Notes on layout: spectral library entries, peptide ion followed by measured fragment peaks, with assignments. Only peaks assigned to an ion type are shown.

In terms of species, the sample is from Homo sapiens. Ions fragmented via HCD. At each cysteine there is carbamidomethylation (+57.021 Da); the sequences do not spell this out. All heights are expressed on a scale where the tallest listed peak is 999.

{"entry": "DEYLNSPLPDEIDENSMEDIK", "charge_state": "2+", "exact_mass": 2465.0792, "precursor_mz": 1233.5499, "mz": [129.102, 130.086, 136.076, 147.113, 202.082, 213.085, 217.081, 228.135, 245.077, 249.159, 260.196, 277.155, 280.167, 293.113, 298.176, 315.166, 342.129, 358.159, 359.118, 375.224, 380.147, 390.131, 391.198, 408.140, 412.220, 446.154, 455.212, 478.231, 486.254, 504.267, 521.226, 570.241, 618.242, 704.291, 705.279, 722.304, 767.832, 768.332, 802.328, 836.383, 872.907, 914.423, 915.409, 932.437, 964.432, 965.425, 1080.448, 1193.534, 1322.574, 1516.638, 1534.654, 1535.658, 1744.792, 1745.800], "intensity": [45, 46, 377, 112, 187, 33, 131, 36, 698, 99, 183, 41, 29, 35, 30, 125, 115, 27, 28, 118, 24, 29, 121, 999, 105, 46, 82, 43, 29, 79, 252, 88, 34, 107, 149, 384, 222, 248, 93, 106, 35, 46, 182, 38, 35, 163, 284, 101, 120, 41, 688, 766, 313, 437], "ion": ["y1-H2O", "y1-NH3", "imm(Y)", "y1", "internal NS", "internal PD", "a2", "internal LN", "b2", "internal YL-CO", "y2", "internal YL", "internal SPL-H2O", "internal EY", "internal SPL", "internal LNS", "internal PDE", "internal DEI", "internal DEN", "y3", "a3", "b3-H2O", "internal YLN", "b3", "internal LNSP", "internal DENS", "internal LPDE", "internal YLNS", "y4-H2O", "y4", "b4", "internal PDEID", "b5-NH3", "b6-H2O", "b6-NH3", "b6", "y13²⁺", "y13²⁺+i", "b7-NH3", "y7", "y15²⁺", "b8-H2O", "b8-NH3", "b8", "y17-H2O²⁺", "y8", "y9", "y10", "y11", "y13-H2O", "y13", "y13+i", "y15", "y15+i"]}
Assignment confidence: very high

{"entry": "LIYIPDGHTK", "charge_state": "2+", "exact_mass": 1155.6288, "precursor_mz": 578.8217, "mz": [110.071, 129.102, 130.086, 136.076, 147.113, 195.088, 199.180, 213.088, 227.175, 239.114, 248.161, 249.160, 277.152, 296.134, 327.665, 390.239, 424.229, 442.240, 508.214, 557.270, 636.308, 654.322, 767.401, 930.475], "intensity": [333, 455, 156, 696, 213, 62, 999, 29, 556, 34, 56, 263, 44, 38, 52, 273, 161, 278, 69, 40, 284, 766, 179, 213], "ion": ["imm(H)", "y1-H2O", "y1-NH3", "imm(Y)", "y1", "internal GH", "a2", "internal PD", "b2", "internal HT", "y2", "internal IY-CO", "internal IY", "internal GHT", "y6²⁺", "b3", "y4-H2O", "y4", "internal PDGHT", "y5", "y6-H2O", "y6", "y7", "y8"]}
Assignment confidence: very high